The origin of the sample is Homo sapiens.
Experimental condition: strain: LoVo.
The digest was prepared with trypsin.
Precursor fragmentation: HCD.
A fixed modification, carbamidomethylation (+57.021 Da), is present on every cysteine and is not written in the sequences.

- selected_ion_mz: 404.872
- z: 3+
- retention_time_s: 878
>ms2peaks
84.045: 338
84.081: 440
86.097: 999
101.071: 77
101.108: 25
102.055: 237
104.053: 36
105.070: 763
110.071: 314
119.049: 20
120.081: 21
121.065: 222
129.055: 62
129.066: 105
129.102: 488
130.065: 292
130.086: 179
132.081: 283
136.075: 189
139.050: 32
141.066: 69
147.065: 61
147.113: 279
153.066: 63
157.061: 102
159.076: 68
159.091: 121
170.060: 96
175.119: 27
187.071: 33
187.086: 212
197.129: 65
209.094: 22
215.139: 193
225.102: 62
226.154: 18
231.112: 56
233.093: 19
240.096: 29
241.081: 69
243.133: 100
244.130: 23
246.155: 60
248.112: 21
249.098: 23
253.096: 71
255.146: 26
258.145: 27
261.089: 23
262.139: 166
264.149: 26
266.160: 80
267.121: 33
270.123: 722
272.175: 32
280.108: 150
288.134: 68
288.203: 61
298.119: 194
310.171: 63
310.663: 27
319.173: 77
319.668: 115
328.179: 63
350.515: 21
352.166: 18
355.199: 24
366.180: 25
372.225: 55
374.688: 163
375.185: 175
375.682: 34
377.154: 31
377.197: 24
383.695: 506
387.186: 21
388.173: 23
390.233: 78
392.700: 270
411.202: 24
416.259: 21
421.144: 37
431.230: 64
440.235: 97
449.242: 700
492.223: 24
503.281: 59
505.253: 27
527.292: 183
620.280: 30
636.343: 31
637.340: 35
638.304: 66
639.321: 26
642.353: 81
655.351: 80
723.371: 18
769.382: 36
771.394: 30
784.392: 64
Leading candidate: EWLEQHKDK
Probability: 0.99
Modified residues: none | Chemical formula: C54H81N15O17 | Monoisotopic mass: 1211.5935 Da | Protein match: ADP-ribose glycohydrolase MACROD1 (MACROD1, Q9BQ69) | Protein positions: 289-297 | Residues the ladder does not order: E1-W2
Annotation:
- 84.045: imm(E-H2O)
- 84.081: imm(K-NH3)
- 86.097: imm(L/I)
- 101.071: imm(Q)
- 101.108: imm(K)
- 102.055: a1
- 110.071: imm(H)
- 129.102: y1-H2O
- 130.086: y1-NH3
- 147.113: y1
- 159.091: imm(W)
- 215.139: LE-CO internal
- 243.133: LE internal
- 244.130: y2-H2O
- 255.146: y4-H2O++
- 262.139: y2
- 264.149: y4++
- 266.160: HK internal
- 288.134: a2
- 298.119: b2-H2O
- 319.173: y5-H2O++
- 319.668: y5-NH3++
- 328.179: y5++
- 372.225: y3-H2O
- 383.695: y6-H2O++
- 390.233: y3
- 392.700: y6++
- 411.202: b3-H2O
- 440.235: y7-H2O++
- 449.242: y7++
- 527.292: y4
- 637.340: y5-H2O
- 655.351: y5
- 784.392: y6